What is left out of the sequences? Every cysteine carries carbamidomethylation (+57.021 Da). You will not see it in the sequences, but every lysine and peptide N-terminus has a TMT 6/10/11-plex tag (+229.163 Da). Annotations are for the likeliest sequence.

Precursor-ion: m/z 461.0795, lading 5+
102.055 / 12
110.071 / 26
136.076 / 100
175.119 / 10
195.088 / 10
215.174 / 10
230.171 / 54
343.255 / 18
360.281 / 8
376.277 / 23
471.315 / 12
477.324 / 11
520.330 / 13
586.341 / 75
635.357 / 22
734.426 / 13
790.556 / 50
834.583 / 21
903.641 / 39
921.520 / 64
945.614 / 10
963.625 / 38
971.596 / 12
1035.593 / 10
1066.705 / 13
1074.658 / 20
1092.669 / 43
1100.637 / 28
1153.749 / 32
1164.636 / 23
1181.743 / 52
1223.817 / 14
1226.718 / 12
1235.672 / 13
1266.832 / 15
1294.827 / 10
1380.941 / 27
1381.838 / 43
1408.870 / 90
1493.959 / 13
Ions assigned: 136.076 = imm. Y; 230.171 = cleaved tag; 790.556 = y3; 903.641 = y4; 1100.637 = b6-CH4SO; 376.277 = y1; 1164.636 = b6; 1066.705 = y5; 1235.672 = b7; 102.055 = imm. E; 971.596 = b5-CH4SO; 1035.593 = b5
Suggested sequence: M(ox)KETAEAYLGKK
Match probability: 99%
Other contenders: none
PTMs: oxidation on M1
Chemical formula: C92[13C]16H181N19[15N]4O28S
Source protein: Endoplasmic reticulum chaperone BiP (HSPA5, P11021)
Residues: 153-164
Organism: Homo sapiens
Neutral mass: 2300.361 Da

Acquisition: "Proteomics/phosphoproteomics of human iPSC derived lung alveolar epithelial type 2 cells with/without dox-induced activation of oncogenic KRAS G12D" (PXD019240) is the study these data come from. Material from Homo sapiens was analysed. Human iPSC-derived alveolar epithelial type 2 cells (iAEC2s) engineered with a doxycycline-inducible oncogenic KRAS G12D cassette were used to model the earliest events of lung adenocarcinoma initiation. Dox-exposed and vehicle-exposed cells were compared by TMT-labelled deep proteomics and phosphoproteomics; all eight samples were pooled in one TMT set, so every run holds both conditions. Cleaved with trypsin. Data acquired on Q Exactive HF-X. Fragments with a clear isotope pattern were recalculated as singly charged ions.